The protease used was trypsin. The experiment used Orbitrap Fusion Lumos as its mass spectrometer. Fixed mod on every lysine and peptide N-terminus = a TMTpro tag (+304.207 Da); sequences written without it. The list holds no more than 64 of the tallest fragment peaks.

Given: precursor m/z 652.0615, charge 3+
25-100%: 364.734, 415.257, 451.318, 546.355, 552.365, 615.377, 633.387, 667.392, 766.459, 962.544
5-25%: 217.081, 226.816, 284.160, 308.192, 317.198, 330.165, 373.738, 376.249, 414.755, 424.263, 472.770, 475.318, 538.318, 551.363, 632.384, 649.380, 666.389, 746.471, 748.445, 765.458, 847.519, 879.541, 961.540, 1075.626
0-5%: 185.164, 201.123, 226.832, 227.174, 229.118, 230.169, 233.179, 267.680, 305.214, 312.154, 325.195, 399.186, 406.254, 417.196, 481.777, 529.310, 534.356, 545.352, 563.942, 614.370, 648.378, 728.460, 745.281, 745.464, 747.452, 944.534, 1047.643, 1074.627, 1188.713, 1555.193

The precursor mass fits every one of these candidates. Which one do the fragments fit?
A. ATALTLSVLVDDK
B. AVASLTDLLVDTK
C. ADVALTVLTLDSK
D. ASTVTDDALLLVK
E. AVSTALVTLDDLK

B, that is, AVASLTDLLVDTK. The b and y ion matches total 2 for A, 14 for B, 4 for C, 2 for D and 5 for E.

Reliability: 0.99
Peak labels:
ion	m/z
internal SL	201.123
internal TD	217.081
internal LL	227.174
internal DL	229.118
y_2-H2O 2+	267.680
cleaved tag	305.214
internal LTD-H2O	312.154
y_3-H2O 2+	325.195
internal LTD	330.165
b_1	376.249
internal SLTD	417.196
y_1	451.318
b_2	475.318
y_2-H2O	534.356
b_3	546.355
y_2	552.365
b_4-H2O	615.377
b_4	633.387
y_3-H2O	649.380
y_3	667.392
b_5-H2O	728.460
b_5	746.471
y_4-H2O	748.445
y_4	766.459
b_6	847.519
y_5	879.541
b_7-H2O	944.534
b_7	962.544
b_8	1075.626
b_9	1188.713